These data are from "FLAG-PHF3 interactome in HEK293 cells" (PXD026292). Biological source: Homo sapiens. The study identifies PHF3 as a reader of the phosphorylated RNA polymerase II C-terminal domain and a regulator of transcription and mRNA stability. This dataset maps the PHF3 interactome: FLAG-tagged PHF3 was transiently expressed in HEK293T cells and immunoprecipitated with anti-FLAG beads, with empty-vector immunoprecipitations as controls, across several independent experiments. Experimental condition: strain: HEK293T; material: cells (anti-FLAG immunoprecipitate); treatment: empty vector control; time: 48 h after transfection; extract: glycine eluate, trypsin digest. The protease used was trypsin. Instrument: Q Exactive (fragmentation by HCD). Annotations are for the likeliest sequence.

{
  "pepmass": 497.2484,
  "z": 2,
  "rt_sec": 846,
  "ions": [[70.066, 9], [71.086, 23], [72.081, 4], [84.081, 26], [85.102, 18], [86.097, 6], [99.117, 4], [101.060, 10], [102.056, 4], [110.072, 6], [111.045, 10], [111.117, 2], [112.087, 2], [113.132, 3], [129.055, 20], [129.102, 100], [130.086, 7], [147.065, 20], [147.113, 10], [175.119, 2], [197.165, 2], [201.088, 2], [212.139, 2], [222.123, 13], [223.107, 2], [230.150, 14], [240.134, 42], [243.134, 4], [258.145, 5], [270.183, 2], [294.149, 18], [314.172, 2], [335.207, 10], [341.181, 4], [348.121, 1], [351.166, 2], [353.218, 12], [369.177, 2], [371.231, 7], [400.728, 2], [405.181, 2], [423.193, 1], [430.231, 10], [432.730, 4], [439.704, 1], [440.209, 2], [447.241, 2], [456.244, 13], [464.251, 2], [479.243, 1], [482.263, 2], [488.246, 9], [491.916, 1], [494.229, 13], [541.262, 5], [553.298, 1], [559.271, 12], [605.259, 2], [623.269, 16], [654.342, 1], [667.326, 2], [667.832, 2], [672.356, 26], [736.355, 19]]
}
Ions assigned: {"y1-H2O+": 129.10, "b2-H2O+": 240.13, "y6-CH4SO+": 672.36, "imm K-NH3": 84.08, "y6+": 736.36, "y2+": 294.15, "y5+": 623.27, "a2+": 230.15, "y4+": 494.23, "b3-H2O+": 353.22, "y5-CH4SO+": 559.27, "y4-CH4SO+": 430.23, "y1+": 147.11, "prec-H2O++": 488.25, "b3+": 371.23, "y1-NH3+": 130.09, "imm L/I": 86.10, "b2+": 258.15, "y7++": 432.73, "a1+": 102.06, "y3-H2O+": 405.18, "y5-H2O+": 605.26, "b4-H2O+": 482.26, "int(LEA)": 314.17, "y7-CH4SO++": 400.73, "int(AEM[Oxidation])": 348.12, "b5-H2O+": 553.30, "y3+": 423.19}
Matches:
#1 EKLEAEM[Oxidation]K, probability 0.99
Mods: oxidation on M7 | Chemical formula: C41H72N10O16S | Cleavages seen: 7 of 7 | Protein: Structural maintenance of chromosomes protein 2 (SMC2, O95347) | Position in protein: 459-466 | Protein's organism: Homo sapiens